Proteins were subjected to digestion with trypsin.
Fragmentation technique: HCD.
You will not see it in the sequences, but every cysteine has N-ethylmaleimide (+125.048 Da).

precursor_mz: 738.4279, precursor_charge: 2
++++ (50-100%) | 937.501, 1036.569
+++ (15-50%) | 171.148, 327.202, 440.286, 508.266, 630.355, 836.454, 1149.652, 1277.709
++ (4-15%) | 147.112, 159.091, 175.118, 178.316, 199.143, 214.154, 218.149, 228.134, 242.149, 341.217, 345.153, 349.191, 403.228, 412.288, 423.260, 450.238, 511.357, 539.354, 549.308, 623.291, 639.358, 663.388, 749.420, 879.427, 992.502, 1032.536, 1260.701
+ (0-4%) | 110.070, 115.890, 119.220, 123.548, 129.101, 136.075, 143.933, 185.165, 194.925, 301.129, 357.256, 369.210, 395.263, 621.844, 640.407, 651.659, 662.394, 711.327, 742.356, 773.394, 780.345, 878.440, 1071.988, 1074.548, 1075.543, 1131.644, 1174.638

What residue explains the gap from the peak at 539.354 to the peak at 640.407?
The spacing of 101.053 matches threonine (T), whose residue mass is 101.048.

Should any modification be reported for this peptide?
None to report.

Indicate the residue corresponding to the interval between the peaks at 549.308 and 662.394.
Here the gap is 113.086, a match for leucine or isoleucine (L/I) with its residue mass of 113.084.

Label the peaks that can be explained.
y1 = 147.11, y2 = 218.15, y3 = 349.19, y4 = 450.24, y5 = 549.31, y6 = 662.39, y7 = 749.42, y8 = 836.45, y9 = 937.50, y10 = 1036.57, y11 = 1149.65, y12 = 1277.71, y12++ = 639.36, b2 = 199.14, b3 = 327.20, b4 = 440.29, b5 = 539.35, b6 = 640.41, y1-H2O = 129.10, y11-H2O = 1131.64, y12-H2O++ = 630.36, b4-NH3 = 423.26, a2 = 171.15, a5 = 511.36, int(QL-CO) = 214.15, int(VQ) = 228.13, int(QL) = 242.15, int(VQL) = 341.22

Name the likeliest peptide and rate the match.
VVQLVTSSIVTMAK
Estimated confidence: 99%

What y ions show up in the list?
y1, y2, y3, y4, y5, y6, y7, y8, y9, y10, y11 and y12.